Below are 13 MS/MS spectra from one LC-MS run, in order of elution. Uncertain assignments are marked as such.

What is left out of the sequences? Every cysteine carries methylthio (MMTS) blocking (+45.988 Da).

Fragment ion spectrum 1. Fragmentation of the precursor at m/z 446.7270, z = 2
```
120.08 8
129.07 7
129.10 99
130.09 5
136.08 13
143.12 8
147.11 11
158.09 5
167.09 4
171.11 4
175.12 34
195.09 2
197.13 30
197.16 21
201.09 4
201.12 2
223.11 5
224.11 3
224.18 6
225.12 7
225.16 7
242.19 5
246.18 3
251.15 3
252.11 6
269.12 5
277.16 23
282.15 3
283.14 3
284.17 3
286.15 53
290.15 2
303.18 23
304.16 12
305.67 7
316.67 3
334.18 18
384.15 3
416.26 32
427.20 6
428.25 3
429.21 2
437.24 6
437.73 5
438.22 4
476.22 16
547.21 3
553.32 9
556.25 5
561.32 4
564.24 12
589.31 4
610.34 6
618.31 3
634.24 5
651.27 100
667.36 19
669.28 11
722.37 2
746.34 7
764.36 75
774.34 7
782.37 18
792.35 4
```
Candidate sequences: {"KLSYDE[Dehydrated]R": "probable, 85%"}
Annotated peaks:
y_1 175.12
y_2 286.15
y_4 564.24
y_5 651.27
y_6 764.36
b_2 242.19
b_5(2+) 304.16
y_1-NH3 158.09
y_2-NH3 269.12
y_3-NH3 384.15
y_4-NH3 547.21
y_5-NH3 634.24
y_6-H2O 746.34
b_2-H2O 224.18
b_2-NH3 225.16
parent-NH3(2+) 438.22
int LS 201.12
Imm-Y 136.08

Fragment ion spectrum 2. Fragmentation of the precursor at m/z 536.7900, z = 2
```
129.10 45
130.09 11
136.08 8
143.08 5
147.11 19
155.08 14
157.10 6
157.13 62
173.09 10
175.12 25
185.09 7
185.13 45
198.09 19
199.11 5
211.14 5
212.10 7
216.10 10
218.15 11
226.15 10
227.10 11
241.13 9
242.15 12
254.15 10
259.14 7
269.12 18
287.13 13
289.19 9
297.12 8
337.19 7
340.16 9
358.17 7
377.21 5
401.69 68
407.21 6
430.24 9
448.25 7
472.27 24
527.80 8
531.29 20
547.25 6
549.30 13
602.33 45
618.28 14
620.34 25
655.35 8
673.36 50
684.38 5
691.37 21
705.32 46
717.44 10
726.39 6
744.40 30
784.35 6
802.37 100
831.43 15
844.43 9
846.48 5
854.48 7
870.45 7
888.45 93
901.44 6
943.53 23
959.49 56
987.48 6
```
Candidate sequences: no peptide assigned

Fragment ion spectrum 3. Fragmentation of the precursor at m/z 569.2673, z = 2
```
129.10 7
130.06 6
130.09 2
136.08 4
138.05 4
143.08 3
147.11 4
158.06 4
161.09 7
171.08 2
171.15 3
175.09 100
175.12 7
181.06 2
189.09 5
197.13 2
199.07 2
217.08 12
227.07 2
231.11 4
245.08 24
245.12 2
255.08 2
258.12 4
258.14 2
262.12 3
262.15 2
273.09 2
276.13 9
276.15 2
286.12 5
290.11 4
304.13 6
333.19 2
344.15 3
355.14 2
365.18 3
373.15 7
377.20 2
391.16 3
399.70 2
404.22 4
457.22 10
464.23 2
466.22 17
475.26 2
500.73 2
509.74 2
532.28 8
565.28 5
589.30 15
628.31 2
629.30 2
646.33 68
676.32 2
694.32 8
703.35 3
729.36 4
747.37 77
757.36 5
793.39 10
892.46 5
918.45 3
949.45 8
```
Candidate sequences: {"DEVVETSTEK selected as M+1": "secure, 99%"}
Annotated peaks:
y_1 147.11
y_2 276.15
y_3 377.20
y_4 464.23
y_5 565.28
y_6 694.32
y_7 793.39
y_8 892.46
b_2 245.08
b_3 344.15
y_1-H2O 129.10
y_1-NH3 130.09
y_2-H2O 258.14
y_6-H2O 676.32
b_2-H2O 227.07
a_2 217.08

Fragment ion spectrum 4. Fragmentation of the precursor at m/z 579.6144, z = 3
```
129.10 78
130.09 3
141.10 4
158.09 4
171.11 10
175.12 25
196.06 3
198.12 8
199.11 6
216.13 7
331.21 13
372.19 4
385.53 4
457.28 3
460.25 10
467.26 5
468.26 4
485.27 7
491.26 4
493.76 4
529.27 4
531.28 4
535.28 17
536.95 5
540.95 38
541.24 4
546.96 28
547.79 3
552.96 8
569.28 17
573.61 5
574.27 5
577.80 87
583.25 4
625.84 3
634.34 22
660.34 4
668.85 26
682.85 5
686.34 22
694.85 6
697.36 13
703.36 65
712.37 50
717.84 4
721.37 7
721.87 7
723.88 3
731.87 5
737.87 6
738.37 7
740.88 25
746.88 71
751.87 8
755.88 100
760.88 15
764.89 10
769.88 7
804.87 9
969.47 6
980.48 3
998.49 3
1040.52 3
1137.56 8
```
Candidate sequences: {"KSSS[Phospho]LPASGRPEEGVR": "secure, 98%"}
Annotated peaks:
y_1 175.12
y_3 331.21
y_4 460.25
y_6 686.34
y_9(2+) 493.76
y_10(2+) 529.27
y_11(2+) 577.80
y_12(2+) 634.34
y_13(2+) 717.84
y_15(2+) 804.87
b_2 216.13
b_5 583.25
y_1-NH3 158.09
y_9-NH3 969.47
y_10-NH3 1040.52
y_11-NH3 1137.56
y_11-NH3(2+) 569.28
y_13-H3PO4(2+) 668.85
y_14-H3PO4(2+) 712.37
y_15-H3PO4(2+) 755.88
b_2-H2O 198.12
b_2-NH3 199.11
b_4-H3PO4 372.19
b_5-H3PO4 485.27
parent-H3PO4(3+) 546.96
parent-H2O(3+) 573.61

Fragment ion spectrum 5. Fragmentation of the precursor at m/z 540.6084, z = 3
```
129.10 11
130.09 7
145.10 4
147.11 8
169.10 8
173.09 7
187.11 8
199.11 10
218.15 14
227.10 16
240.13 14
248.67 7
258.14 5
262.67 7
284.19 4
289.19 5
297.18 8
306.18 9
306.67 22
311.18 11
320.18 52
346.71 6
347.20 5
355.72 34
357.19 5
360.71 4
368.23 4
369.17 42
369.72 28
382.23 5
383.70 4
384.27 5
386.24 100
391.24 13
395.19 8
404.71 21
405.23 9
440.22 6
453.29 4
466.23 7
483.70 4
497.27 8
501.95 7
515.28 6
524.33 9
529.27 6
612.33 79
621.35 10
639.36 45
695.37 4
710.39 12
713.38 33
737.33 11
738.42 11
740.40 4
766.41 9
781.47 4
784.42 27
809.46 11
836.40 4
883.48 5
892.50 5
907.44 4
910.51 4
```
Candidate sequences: {"RKVS[Phospho]ADVATPEPAAK": "secure, 98%"}
Annotated peaks:
y_1 147.11
y_2 218.15
y_3 289.19
y_3(2+) 145.10
y_4 386.24
y_5 515.28
y_5(2+) 258.14
y_6 612.33
y_6(2+) 306.67
y_7 713.38
y_7(2+) 357.19
y_8 784.42
y_9 883.48
b_3 384.27
b_6 737.33
b_6(2+) 369.17
b_7 836.40
b_8 907.44
y_1-H2O 129.10
y_1-NH3 130.09
y_4-H2O 368.23
y_5-H2O 497.27
y_7-H2O 695.37
y_8-H2O 766.41
y_8-H2O(2+) 383.70
b_4-H3PO4 453.29
b_5-H3PO4 524.33
b_5-H3PO4(2+) 262.67
b_6-H3PO4 639.36
b_6-H3PO4(2+) 320.18
b_7-H3PO4 738.42
b_7-H3PO4(2+) 369.72
b_8-H3PO4 809.46
b_8-H3PO4(2+) 405.23
b_9-H3PO4 910.51
int PA 169.10
int AT 173.09
int TP 199.11
int PE 227.10
int PAA 240.13
int PEPA 395.19
int PEPAA 466.23

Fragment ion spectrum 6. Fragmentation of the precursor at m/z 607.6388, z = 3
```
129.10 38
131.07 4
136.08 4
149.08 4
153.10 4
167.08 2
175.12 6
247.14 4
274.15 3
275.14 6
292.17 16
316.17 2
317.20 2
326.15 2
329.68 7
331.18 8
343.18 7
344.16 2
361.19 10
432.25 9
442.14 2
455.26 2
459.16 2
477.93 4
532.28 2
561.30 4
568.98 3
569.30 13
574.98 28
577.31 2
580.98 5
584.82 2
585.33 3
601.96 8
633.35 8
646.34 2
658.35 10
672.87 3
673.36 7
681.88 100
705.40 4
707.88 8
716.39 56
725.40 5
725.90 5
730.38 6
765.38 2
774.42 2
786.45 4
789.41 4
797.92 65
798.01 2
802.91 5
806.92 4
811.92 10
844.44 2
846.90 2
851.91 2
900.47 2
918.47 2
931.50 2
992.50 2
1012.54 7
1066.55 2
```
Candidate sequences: {"KYS[Phospho]PPRPEKPEGVTR": "secure, 99%"}
Annotated peaks:
y_1 175.12
y_4 432.25
y_5 561.30
y_6 658.35
y_6(2+) 329.68
y_7 786.45
y_9 1012.54
y_10(2+) 584.82
y_11(2+) 633.35
y_12(2+) 681.88
y_13(2+) 765.38
y_14(2+) 846.90
b_2 292.17
b_3 459.16
y_12-H2O(2+) 672.87
y_12-NH3(2+) 673.36
y_13-H3PO4(2+) 716.39
y_14-H3PO4(2+) 797.92
b_2-H2O 274.15
b_2-NH3 275.14
b_3-H3PO4 361.19
b_3-NH3 442.14
parent-H3PO4(3+) 574.98
parent-NH3(3+) 601.96
int PPRPE 577.31
int PPRPEK 705.40
Imm-Y 136.08
y_10(2+) M+1 585.33

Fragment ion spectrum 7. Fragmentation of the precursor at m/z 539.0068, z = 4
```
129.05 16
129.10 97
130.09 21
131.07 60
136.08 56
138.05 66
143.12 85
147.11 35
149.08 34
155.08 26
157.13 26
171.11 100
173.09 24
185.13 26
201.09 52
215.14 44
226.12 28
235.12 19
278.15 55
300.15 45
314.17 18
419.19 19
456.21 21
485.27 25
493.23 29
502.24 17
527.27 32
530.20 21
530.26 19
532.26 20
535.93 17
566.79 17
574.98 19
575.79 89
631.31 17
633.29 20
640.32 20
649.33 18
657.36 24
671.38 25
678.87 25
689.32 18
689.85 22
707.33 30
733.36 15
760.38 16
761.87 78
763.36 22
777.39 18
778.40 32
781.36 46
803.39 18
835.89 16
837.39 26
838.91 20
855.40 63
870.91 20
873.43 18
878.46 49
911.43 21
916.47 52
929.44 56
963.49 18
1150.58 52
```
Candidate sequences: {"VAELAMGSDEPHGVNRPDMK": "favoured, 75%"}
Annotated peaks:
y_1 147.11
y_2 278.15
y_6 760.38
y_8 916.47
y_9(2+) 527.27
y_10 1150.58
y_10(2+) 575.79
y_11(2+) 640.32
b_2 171.11
b_3 300.15
y_1-H2O 129.10
y_1-NH3 130.09
y_10-H2O(2+) 566.79
y_11-H2O(2+) 631.31
y_12-NH3(2+) 689.32
a_2 143.12
int AEL 314.17

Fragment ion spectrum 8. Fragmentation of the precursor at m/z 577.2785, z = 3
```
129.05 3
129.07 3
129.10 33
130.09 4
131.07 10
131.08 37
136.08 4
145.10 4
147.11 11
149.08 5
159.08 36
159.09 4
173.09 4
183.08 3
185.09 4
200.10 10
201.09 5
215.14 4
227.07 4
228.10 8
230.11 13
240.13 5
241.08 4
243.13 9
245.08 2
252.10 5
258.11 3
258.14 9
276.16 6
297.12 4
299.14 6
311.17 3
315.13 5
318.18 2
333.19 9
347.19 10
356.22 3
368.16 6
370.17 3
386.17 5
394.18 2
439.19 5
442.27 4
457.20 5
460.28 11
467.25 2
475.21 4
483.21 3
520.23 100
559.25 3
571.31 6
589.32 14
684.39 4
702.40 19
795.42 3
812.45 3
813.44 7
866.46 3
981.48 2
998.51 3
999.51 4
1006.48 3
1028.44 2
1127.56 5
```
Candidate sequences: {"SAAS[Dehydrated]SAQEDAQLELAEK": "outside chance, 35%", "SAASS[Dehydrated]AQEDAQLELAEK": "outside chance, 35%", "SAASSAQED[Dehydrated]AQLELAEK": "outside chance, 15%"}
Too few site-determining ions to place the modification firmly.
Annotated peaks (best match):
y_1 147.11
y_2 276.16
y_3 347.19
y_4 460.28
y_5 589.32
y_6 702.40
b_2 159.08
b_3 230.11
b_4 299.14
b_5 386.17
b_6 457.20
y_1-H2O 129.10
y_1-NH3 130.09
y_2-H2O 258.14
y_4-H2O 442.27
y_5-H2O 571.31
y_6-H2O 684.39
y_7-H2O 812.45
y_7-NH3 813.44
y_9-H2O 998.51
y_9-NH3 999.51
y_10-H2O 1127.56
b_5-H2O 368.16
b_6-H2O 439.19
a_2 131.08
int AE-CO 173.09
int AE-H2O 183.08
int AQ 200.10
int AE 201.09
int LE-CO 215.14
int ED-H2O 227.07
int AS[Dehydrated]S 228.10
int LE 243.13
int ED 245.08
int QE 258.11
int DAQ 315.13
int LEL 356.22

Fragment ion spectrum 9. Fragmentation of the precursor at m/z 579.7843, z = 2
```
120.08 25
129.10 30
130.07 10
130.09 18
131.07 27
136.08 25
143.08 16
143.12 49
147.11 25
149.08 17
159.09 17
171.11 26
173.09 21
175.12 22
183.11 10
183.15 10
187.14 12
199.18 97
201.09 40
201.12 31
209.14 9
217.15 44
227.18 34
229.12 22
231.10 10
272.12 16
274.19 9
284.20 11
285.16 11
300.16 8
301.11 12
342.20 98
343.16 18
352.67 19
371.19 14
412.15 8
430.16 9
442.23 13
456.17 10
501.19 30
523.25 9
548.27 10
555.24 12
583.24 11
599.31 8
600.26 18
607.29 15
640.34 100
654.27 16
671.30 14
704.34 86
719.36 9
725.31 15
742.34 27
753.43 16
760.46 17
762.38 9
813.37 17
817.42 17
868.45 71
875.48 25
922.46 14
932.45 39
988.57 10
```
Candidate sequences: {"AEDNAVAAAEVV": "secure, 99%"}
Annotated peaks:
y_2 217.15
b_2 201.09
b_4 430.16
b_5 501.19
b_6 600.26
b_7 671.30
b_8 742.34
b_9 813.37
b_4-H2O 412.15
b_6-NH3 583.24
b_7-NH3 654.27
b_8-NH3 725.31
a_2 173.09

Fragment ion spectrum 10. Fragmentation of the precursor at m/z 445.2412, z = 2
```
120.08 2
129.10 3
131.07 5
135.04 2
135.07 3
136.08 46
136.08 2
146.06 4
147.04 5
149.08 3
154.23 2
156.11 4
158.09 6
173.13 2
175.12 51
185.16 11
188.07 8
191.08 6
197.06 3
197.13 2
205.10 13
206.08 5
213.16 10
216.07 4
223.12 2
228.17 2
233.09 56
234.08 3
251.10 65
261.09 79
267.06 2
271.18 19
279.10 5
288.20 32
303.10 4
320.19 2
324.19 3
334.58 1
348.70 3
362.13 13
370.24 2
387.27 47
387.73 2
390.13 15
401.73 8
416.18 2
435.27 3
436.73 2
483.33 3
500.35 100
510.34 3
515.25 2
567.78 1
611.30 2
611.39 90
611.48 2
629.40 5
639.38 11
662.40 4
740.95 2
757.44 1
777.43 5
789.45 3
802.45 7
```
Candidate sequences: {"DYE[Dehydrated]LVIR": "favoured, 70%", "D[Dehydrated]YELVIR": "outside chance, 20%"}
Too few site-determining ions to place the modification firmly.
Annotated peaks (best match):
y_1 175.12
y_2 288.20
y_3 387.27
y_4 500.35
y_5 611.39
y_6(2+) 387.73
b_2 279.10
b_3 390.13
y_1-NH3 158.09
y_2-NH3 271.18
y_3-NH3 370.24
y_4-NH3 483.33
b_2-H2O 261.09
a_2 251.10
a_3 362.13
parent-NH3(2+) 436.73
int LV-CO 185.16
int LV 213.16
int E[Dehydrated]LV 324.19
Imm-Y 136.08

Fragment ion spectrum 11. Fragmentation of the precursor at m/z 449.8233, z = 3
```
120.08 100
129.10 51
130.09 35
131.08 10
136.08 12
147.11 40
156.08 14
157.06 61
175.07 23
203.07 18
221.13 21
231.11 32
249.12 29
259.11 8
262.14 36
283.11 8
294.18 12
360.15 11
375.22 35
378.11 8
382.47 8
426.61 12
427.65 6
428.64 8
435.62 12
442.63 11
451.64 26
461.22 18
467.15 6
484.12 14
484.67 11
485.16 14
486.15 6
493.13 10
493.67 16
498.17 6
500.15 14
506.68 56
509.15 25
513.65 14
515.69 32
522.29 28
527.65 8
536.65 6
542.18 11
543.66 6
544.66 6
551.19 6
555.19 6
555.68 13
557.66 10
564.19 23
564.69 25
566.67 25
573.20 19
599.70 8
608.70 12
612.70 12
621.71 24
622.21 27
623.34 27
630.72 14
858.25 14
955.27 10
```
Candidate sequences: {"SDDGTCVYEFK with a calcium ion in place of two protons (+37.947 Da); the site is not settled": "probable, 90%"}
Annotated peaks:
y_1 147.11
y_2 294.18
y_8(2+) 515.69
y_9(2+) 573.20
y_9(3+) 382.47
y_10(2+) 630.72
b_2 203.07
y_1-H2O 129.10
y_1-NH3 130.09
y_6-H2O(2+) 427.65
y_8-H2O(2+) 506.68
y_9-H2O(2+) 564.19
y_9-NH3(2+) 564.69
y_10-H2O(2+) 621.71
a_2 175.07
Imm-F 120.08
Imm-Y 136.08
y_10-H2O(2+) M+1 622.21

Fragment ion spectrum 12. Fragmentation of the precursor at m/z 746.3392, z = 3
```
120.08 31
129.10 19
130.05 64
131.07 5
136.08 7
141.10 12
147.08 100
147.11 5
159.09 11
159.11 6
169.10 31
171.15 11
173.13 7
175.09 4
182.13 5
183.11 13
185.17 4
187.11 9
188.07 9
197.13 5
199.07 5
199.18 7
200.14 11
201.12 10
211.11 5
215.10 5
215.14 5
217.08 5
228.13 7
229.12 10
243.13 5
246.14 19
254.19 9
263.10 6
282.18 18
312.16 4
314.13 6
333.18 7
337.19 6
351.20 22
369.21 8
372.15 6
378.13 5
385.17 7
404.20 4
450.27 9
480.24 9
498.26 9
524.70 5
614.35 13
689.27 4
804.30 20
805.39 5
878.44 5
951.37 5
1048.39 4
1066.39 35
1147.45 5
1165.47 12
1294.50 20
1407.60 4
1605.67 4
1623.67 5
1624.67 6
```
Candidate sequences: {"GTKGDDDDFDVEISEPAISVQ": "secure, 99%"}
Annotated peaks:
y_1 147.08
y_2 246.14
y_3 333.18
y_6 614.35
b_7 689.27
b_8 804.30
b_9 951.37
b_10 1066.39
b_11 1165.47
b_12 1294.50
b_13 1407.60
b_15 1623.67
y_1-NH3 130.05
y_2-H2O 228.13
y_2-NH3 229.12
b_10-H2O 1048.39
b_10-H2O(2+) 524.70
b_11-H2O 1147.45
b_15-H2O 1605.67
int PA-CO 141.10
int SV-CO 159.11
int PA 169.10
int IS-CO 173.13
int IS-H2O 183.11
int SV 187.11
int SE-H2O 199.07
int IS 201.12
int DV 215.10
int EI-CO 215.14
int SE 217.08
int EI 243.13
int DF 263.10
int PAI 282.18
int SEP 314.13
int PAIS 369.21
int DDF 378.13
int SEPA 385.17
Imm-F 120.08
b_15 M+1 1624.67

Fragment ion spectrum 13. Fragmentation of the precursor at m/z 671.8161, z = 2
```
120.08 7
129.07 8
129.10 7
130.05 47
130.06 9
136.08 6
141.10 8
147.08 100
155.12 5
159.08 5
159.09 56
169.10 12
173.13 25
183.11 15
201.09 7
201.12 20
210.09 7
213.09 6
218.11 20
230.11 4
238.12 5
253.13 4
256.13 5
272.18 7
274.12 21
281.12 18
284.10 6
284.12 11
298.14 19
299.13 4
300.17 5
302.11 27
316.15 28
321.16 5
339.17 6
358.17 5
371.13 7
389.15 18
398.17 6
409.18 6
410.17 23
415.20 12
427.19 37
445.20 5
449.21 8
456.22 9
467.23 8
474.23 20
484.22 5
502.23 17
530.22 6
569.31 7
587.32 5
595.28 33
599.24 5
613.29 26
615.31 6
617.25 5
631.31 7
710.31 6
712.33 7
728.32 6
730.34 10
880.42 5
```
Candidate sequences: unknown

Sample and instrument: Source organism: Marchantia polymorpha. The sample was digested using trypsin. The instrument in this experiment was Orbitrap Exploris 480; ions were fragmented by HCD.